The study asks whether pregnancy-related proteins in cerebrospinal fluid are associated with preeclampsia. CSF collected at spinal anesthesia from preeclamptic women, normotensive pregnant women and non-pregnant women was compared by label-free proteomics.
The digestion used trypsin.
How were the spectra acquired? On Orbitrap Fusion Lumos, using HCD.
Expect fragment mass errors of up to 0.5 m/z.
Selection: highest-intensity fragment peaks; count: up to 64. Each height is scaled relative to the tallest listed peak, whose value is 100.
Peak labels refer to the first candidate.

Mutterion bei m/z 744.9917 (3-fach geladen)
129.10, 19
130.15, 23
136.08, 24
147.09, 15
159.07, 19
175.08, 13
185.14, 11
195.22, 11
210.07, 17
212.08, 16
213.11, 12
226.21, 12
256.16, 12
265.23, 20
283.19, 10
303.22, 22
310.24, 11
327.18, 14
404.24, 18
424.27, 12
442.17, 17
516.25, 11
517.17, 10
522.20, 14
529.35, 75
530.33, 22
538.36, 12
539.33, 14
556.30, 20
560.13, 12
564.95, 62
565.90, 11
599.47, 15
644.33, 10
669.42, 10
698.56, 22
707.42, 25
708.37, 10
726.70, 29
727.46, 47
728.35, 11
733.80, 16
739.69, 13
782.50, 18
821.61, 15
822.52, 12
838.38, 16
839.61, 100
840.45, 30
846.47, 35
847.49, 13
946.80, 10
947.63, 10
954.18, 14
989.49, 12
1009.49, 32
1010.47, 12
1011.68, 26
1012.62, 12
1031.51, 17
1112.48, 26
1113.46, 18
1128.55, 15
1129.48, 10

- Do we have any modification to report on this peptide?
  Nope.

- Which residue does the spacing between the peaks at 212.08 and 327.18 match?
  With a residue mass of 115.03, aspartate (D) matches the gap of 115.10.

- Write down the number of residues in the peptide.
  Length: 19 residues.

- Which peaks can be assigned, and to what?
  y1 +R 175.08, y2 +K 303.22, y4 +PE 529.35, y4 2+ 265.23, y5 +D 644.33, y7 +TT 846.47, y8 +Y 1009.49, y9 +C 1112.48, y11 2+ +PW 698.56, y14 2+ +PQG 839.61, y16 2+ +ND 954.18, y17 2+ +D 1011.68, b2 +NP 212.08, b3 +D 327.18, b5 +ND 556.30, b8 +PQG 838.38, imm(Y) 136.08, imm(W) 159.07, y4 iso1 530.33, y7 iso1 847.49, y8 iso1 1010.47, y9 iso1 1113.46

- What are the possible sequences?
  NPDNDPQGPWCYTTDPEKR (secure)